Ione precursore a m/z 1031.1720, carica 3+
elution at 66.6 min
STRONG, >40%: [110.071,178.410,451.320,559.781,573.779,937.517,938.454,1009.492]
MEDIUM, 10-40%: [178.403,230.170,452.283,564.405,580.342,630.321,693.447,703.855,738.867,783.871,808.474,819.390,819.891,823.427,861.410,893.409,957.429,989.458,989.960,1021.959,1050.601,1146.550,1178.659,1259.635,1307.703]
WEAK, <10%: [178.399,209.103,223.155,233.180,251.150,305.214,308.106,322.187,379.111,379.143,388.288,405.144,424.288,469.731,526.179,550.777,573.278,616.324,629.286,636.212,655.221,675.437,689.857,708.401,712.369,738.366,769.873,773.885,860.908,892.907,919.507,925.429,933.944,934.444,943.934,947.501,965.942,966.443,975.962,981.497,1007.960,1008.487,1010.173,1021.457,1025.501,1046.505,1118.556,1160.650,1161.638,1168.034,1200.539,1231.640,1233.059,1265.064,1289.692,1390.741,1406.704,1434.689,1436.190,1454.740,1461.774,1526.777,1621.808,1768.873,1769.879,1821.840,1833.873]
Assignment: [+304.2071]-FQQDDAHIFC[+57.0215]AM[+15.9949]EQIEDEIK[+304.2071] (very high, 99%)
Modified residues: a TMTpro tag on the N-terminus, carbamidomethylation on C10, oxidation on M12 and a TMTpro tag on K20
Calculated mass: 3090.4924 Da
Precursor mass error: +0.6 ppm
Matched intensity: 73%
Protein: Threonine--tRNA ligase 1, cytoplasmic (TARS1, P26639)
Position in protein: 458-477
Taxon: Homo sapiens
Measured neutral mass: 3090.494 Da
Order not fixed by the main ion series: none
Peak assignments: 110.071 [immonium H], 209.103 [internal AH], 223.155 [internal HI-CO], 251.150 [internal HI], 305.214 [intact tag], 308.106 [internal FC[+57.0215]], 322.187 [internal AHI], 379.111 [internal C[+57.0215]AM[+15.9949]], 379.143 [internal FC[+57.0215]A], 405.144 [internal M[+15.9949]EQ], 424.288 [a1], 451.320 [y1], 452.283 [b1], 526.179 [internal FC[+57.0215]AM[+15.9949]], 564.405 [y2], 573.779 [b7(2+)], 580.342 [b2], 630.321 [b8(2+)], 675.437 [y3-H2O], 693.447 [y3], 703.855 [b9(2+)], 708.401 [b3], 783.871 [b10(2+)], 808.474 [y4], 819.390 [b11(2+)], 819.891 [b11(2+) isotope], 823.427 [b4], 892.907 [b12(2+)], 893.409 [b12(2+) isotope], 919.507 [y5-H2O], 937.517 [y5], 938.454 [b5], 957.429 [b13(2+)], 981.497 [a6], 1009.492 [b6], 1021.457 [b14(2+)], 1021.959 [b14(2+) isotope], 1025.501 [precursor-NH3(3+)], 1050.601 [y6], 1118.556 [a7], 1146.550 [b7], 1160.650 [y7-H2O], 1161.638 [y7-NH3], 1178.659 [y7], 1231.640 [a8], 1259.635 [b8], 1289.692 [y8-H2O], 1307.703 [y8], 1390.741 [y9-CH4SO], 1406.704 [b9], 1454.740 [y9], 1461.774 [y10-CH4SO], 1621.808 [y11-CH4SO], 1768.873 [y12-CH4SO], 1769.879 [y12-CH4SO isotope]

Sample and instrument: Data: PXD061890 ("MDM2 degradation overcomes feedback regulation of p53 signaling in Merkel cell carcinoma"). Sample: Homo sapiens. The protein sample was treated with trypsin for digestion. For these measurements the instrument was Orbitrap Fusion Lumos and fragmentation was done by HCD.